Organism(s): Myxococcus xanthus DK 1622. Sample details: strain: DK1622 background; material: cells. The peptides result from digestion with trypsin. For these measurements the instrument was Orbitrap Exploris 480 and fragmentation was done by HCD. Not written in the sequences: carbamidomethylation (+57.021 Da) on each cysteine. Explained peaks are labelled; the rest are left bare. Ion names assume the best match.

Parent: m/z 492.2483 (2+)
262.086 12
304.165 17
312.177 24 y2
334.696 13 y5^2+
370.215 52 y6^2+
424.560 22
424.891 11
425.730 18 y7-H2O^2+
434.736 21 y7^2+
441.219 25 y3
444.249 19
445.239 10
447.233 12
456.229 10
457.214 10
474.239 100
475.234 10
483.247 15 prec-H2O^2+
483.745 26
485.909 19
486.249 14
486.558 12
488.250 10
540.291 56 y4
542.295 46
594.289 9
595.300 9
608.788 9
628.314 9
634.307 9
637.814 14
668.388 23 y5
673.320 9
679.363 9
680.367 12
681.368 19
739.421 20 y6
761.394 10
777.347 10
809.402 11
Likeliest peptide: DEAKVEHR - secure, 99%
PTMs: none
Calculated monoisotopic mass: 982.4832 Da
Matched intensity: 35%
Backbone bonds with an ion: 6 of 7
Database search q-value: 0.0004
Protein match: Rhs element Vgr family protein (MXAN_4800, Q1D312)
Residues: 134-141
Cleavage: one end was not made by the enzyme
Order taken from the database: H7-R8